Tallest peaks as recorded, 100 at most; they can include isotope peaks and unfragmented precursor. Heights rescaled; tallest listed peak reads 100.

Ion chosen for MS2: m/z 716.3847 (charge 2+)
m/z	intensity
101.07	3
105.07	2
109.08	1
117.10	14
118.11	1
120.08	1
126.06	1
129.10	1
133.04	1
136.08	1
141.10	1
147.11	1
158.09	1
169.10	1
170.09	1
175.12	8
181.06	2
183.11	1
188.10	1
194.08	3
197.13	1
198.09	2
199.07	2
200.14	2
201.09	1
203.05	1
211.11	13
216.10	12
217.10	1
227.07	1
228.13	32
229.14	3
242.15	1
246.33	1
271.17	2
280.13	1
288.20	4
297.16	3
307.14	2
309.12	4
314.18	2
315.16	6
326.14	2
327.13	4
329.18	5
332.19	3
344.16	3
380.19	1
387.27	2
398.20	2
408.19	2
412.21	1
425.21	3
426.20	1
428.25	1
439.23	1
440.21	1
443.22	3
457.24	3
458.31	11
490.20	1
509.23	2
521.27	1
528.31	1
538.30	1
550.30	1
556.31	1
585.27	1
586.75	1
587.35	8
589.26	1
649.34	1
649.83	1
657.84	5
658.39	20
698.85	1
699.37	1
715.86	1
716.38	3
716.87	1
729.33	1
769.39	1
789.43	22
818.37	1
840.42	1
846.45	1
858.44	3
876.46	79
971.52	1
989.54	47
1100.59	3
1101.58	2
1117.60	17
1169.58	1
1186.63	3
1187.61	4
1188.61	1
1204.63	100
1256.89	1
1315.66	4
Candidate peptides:
* VQSQLSMAEAVLR, 0.99
Modified residues: none
Chemical formula: C60H106N18O20S
Calculated mass: 1430.7551 Da
Matched intensity: 82%
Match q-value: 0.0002
Measured neutral mass: 1430.755 Da
Marked peaks:
| m/z | ion |
|---|---|
| 1204.63 | y11+ |
| 876.46 | y8+ |
| 989.54 | y9+ |
| 228.13 | b2+ |
| 789.43 | y7+ |
| 658.39 | y6+ |
| 1117.60 | y10+ |
| 211.11 | b2-NH3+ |
| 216.10 | internal-QS |
| 458.31 | y4+ |
| 175.12 | y1+ |
| 587.35 | y5+ |
| 315.16 | b3+ |
| 657.84 | y12-H2O++ |
| 329.18 | internal-SQL |
| 1315.66 | y12-NH3+ |
| 288.20 | y2+ |
| 1187.61 | y11-NH3+ |
| 297.16 | b3-H2O+ |
| 344.16 | internal-QSQ |
| 101.07 | imm(Q) |
| 1186.63 | y11-H2O+ |
| 229.14 | b2+ iso1 |
| 457.24 | internal-QSQL |
| 425.21 | b4-H2O+ |
| 443.22 | b4+ |
| 387.27 | y3+ |
| 326.14 | internal-QSQ-H2O |
| 198.09 | internal-QS-H2O |
| 271.17 | y2-NH3+ |
| 200.14 | a2+ |
| 550.30 | y10-H2O++ |
| 426.20 | b4-NH3+ |
| 556.31 | b5+ |
| 242.15 | internal-QL |
| 528.31 | a5+ |
| 217.10 | internal-QS iso1 |
| 538.30 | b5-H2O+ |
| 188.10 | internal-QS-CO |
| 201.09 | internal-AE |
| 158.09 | y1-NH3+ |

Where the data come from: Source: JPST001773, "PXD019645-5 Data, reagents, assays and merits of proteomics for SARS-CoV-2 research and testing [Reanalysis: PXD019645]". Peptides were produced with trypsin as the protease. Instrument for these spectra: Orbitrap Fusion Lumos.